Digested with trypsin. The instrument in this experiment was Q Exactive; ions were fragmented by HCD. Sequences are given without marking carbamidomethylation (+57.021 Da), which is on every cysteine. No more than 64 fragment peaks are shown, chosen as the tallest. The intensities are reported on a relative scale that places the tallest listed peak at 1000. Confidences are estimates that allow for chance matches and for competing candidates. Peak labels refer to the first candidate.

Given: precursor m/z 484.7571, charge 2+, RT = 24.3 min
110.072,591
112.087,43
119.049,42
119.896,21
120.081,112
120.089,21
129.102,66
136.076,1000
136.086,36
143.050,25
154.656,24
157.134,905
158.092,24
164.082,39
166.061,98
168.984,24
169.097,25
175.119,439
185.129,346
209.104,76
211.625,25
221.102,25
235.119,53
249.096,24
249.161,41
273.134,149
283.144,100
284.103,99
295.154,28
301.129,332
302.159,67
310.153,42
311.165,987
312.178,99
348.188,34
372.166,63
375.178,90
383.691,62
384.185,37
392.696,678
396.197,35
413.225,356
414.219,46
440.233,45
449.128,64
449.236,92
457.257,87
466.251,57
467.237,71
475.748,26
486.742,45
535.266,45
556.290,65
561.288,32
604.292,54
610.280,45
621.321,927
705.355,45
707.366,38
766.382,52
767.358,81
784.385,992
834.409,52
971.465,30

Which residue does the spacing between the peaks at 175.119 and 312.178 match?
The interval measures 137.059 and matches histidine (H), residue mass 137.059.

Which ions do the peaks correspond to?
175.119 y1+ | 312.178 y2+ | 413.225 y3+ | 621.321 y5+ | 311.165 y5++ | 784.385 y6+ | 392.696 y6++ | 449.236 y7++ | 185.129 b2+ | 348.188 b3+ | 556.290 b5+ | 158.092 y1-NH3+ | 295.154 y2-NH3+ | 396.197 y3-NH3+ | 466.251 y4-H2O+ | 604.292 y5-NH3+ | 302.159 y5-H2O++ | 766.382 y6-H2O+ | 767.358 y6-NH3+ | 383.691 y6-H2O++ | 384.185 y6-NH3++ | 440.233 y7-H2O++ | 467.237 b4-H2O+ | 157.134 a2+ | 475.748 prec-H2O++ | 209.104 internal HA | 273.134 internal YH-CO | 301.129 internal YH | 310.153 internal HAT | 372.166 internal YHA | 110.072 H immonium | 112.087 R-NH3 immonium | 136.076 Y immonium

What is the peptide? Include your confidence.
AIYHATHR
Certainty: very high